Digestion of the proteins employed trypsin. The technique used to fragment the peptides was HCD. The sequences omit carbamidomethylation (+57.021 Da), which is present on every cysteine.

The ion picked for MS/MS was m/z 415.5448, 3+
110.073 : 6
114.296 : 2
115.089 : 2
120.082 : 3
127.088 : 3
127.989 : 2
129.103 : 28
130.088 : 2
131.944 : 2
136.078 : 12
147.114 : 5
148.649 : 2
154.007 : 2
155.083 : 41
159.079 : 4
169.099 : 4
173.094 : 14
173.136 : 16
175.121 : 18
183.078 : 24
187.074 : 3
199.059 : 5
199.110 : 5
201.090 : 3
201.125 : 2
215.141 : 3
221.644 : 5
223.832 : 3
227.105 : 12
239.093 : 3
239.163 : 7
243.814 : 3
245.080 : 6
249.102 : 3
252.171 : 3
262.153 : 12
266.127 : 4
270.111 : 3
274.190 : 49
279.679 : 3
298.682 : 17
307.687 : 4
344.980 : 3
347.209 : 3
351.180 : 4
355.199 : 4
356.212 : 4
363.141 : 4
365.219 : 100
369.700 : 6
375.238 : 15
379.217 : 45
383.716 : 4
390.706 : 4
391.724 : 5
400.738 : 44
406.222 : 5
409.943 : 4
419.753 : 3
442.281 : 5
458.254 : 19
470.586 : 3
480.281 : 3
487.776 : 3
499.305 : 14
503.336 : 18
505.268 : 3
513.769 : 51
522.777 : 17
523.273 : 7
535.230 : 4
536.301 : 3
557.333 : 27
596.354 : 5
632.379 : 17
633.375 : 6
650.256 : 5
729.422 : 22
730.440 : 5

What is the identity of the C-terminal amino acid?
That is arginine (R).

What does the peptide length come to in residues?
11 residues.

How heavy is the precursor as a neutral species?
Using (m/z − 1.00728) × 3, the mass is 1243.613 Da.

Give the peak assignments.
175.121 y1, 262.153 y2, 375.238 y3, 503.336 y4, 252.171 y4++, 632.379 y5, 729.422 y6, 365.219 y6++, 400.738 y7++, 458.254 y8++, 522.777 y9++, 201.090 b2, 307.687 y5-H2O++, 356.212 y6-H2O++, 513.769 y9-H2O++, 183.078 b2-H2O, 173.094 a2, 159.079 int. DA-CO, 169.099 int. AP, 187.074 int. DA, 199.110 int. PE-CO, 201.125 int. LS, 227.105 int. PE, 245.080 int. ED, 355.199 int. PEK

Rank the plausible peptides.
EAEDAPEKLSR (0.99)

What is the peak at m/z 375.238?
For m/z 375.238, the assignment is y3: the last 3 residues (LSR), charge 1+.

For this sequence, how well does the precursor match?
Compared with the calculated m/z (415.5421), the error amounts to +6.5 ppm.